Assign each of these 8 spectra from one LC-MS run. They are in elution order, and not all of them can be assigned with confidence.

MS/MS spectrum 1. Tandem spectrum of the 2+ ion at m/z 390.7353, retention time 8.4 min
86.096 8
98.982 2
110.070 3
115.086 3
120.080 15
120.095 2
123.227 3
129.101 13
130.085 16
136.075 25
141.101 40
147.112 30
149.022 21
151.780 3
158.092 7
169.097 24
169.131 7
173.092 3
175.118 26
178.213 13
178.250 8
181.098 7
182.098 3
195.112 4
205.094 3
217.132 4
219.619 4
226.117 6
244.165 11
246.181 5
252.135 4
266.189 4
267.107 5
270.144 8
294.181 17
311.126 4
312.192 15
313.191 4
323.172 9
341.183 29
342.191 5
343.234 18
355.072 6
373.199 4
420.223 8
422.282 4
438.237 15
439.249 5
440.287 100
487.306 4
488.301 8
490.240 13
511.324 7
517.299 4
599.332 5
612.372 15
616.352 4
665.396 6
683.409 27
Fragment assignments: y1 +K = 147.112; y2 +V = 246.181; y3 +P = 343.234; y4 +P = 440.287; y5 +A = 511.324; y6 +T = 612.372; y7 +A = 683.409; b2 +PA = 169.097; b3 +T = 270.144; b4 +A = 341.183; b5 +P = 438.237; y1-H2O = 129.101; y1-NH3 = 130.085; y7-H2O = 665.396; b3-H2O = 252.135; b4-H2O = 323.172; b5-H2O = 420.223; a2 = 141.101; int(AT) = 173.092; int(PP) = 195.112; int(PPV) = 294.181
Sequence: PATAPPVK (high)
Molecular formula: C36H61N9O10; Backbone bonds with an ion: 7 of 7

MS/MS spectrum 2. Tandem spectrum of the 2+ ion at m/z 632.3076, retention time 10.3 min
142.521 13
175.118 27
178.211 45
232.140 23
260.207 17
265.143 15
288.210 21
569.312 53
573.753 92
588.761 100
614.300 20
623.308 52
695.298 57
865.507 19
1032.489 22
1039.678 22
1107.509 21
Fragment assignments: none
Sequence: no confident match

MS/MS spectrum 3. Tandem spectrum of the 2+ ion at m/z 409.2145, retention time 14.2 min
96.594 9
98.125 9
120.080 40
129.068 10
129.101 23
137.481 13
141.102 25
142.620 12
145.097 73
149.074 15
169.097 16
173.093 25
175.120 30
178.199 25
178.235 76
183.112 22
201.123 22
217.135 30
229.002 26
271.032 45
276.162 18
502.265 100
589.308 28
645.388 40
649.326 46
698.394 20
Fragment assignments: y1 +R = 175.120; y2 +T = 276.162; y4 +PE = 502.265; y5 +F = 649.326; b2 +AP = 169.097; a2 = 141.102; imm(F) = 120.080
Sequence: APFPETR (moderate)

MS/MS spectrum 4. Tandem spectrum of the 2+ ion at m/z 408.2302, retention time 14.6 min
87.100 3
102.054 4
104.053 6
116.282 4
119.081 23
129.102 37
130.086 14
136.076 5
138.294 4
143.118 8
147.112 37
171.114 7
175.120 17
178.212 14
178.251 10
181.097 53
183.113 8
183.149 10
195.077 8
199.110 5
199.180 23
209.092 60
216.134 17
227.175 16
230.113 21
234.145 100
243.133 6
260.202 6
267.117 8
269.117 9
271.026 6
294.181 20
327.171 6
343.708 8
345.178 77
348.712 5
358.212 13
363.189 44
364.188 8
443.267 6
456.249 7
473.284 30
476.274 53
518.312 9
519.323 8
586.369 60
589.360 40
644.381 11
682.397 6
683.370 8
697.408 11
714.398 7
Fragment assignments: y1 +K = 147.112; y2 +S = 234.145; y3 +E = 363.189; y4 +L = 476.274; y5 +L = 589.360; y6²⁺ +P = 343.708; y1-H2O = 129.102; y1-NH3 = 130.086; y2-H2O = 216.134; y3-H2O = 345.178; b2-H2O = 209.092; a1 = 102.054; a2 = 199.110; int(LL-CO) = 199.180; int(LL) = 227.175; int(LE) = 243.133
Sequence: EPLLESK (high)
Molecular formula: C36H62N8O13; Backbone bonds with an ion: 6 of 6

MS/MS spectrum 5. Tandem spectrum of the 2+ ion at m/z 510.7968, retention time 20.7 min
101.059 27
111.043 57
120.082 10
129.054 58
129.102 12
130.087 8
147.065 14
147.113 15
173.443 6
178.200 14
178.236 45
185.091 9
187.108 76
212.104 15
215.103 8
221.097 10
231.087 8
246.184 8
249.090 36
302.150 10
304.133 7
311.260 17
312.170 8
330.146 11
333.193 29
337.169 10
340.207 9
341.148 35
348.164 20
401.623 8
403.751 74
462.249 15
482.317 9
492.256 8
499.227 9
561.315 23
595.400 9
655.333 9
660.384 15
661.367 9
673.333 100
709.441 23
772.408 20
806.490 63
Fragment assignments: y1 +K = 147.113; y2 +V = 246.184; y4 +HV = 482.317; y5 +L = 595.400; y6 +N = 709.441; y7 +P = 806.490; y7²⁺ = 403.751; b2 +DV = 215.103; y1-H2O = 129.102; y1-NH3 = 130.087; a2 = 187.108; int(PNLH) = 462.249; int(PNLHV) = 561.315; int(PNLHVV) = 660.384
Sequence: DVPNLHVVK (high)
Molecular formula: C46H77N13O13; Backbone bonds with an ion: 6 of 8

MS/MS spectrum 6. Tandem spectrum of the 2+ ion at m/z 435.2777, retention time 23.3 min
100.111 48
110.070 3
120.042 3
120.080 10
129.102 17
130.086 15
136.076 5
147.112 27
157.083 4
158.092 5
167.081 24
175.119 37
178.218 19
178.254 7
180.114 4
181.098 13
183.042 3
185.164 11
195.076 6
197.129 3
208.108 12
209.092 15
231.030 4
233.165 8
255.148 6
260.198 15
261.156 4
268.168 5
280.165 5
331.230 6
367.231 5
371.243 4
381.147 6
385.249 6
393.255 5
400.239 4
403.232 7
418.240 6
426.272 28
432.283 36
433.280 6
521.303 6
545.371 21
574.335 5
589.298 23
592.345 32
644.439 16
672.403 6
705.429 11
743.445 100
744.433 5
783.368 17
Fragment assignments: y1 +K = 147.112; y2 +L = 260.198; y3 +A = 331.230; y4 +T = 432.283; y5 +I = 545.371; y6 +V = 644.439; y7²⁺ +P = 371.243; y1-H2O = 129.102; y1-NH3 = 130.086; b2-H2O = 208.108; b2-NH3 = 209.092; b5-H2O = 521.303; b6-H2O = 592.345; b7-H2O = 705.429; precursor-H2O²⁺ = 426.272; int(VITA) = 385.249
Sequence: QPVITALK (very high)
Molecular formula: C40H72N10O11; Backbone bonds with an ion: 7 of 7

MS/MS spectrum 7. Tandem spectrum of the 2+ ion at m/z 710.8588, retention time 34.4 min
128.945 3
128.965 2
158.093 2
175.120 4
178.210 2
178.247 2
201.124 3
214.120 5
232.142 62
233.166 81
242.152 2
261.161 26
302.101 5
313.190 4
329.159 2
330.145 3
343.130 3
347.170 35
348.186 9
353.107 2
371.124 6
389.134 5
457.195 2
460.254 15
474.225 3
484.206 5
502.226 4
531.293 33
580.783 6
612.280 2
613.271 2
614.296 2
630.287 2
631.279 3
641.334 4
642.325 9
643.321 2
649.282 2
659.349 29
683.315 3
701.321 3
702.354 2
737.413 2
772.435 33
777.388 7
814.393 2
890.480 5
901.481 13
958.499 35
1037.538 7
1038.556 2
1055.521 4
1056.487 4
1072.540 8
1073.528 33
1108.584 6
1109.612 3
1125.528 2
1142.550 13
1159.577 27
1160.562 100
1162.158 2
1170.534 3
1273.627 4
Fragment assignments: none
Sequence: not identified

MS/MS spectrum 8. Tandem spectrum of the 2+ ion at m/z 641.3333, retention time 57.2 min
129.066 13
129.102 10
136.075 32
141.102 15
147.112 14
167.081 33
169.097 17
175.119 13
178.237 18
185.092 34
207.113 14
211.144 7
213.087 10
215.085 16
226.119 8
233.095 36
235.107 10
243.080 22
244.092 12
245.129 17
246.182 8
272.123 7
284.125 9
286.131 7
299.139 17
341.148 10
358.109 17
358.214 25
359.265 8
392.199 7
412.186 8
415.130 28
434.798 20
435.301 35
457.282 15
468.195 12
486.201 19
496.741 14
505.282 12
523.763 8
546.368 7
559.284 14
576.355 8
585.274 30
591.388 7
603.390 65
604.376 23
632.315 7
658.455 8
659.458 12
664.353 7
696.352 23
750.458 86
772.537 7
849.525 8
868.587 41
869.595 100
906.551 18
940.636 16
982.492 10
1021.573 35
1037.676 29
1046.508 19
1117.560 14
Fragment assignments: none
Sequence: unidentified

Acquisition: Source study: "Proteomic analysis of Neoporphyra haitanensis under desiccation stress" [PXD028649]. Sample species: Pyropia haitanensis. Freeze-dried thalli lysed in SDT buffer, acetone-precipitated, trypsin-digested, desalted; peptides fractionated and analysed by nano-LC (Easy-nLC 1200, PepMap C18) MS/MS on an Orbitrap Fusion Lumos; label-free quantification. Experimental condition: material: thalli; treatment: hydrated (control). The proteins had been digested by trypsin. Precursors were fragmented using HCD; instrument: Orbitrap Fusion Lumos.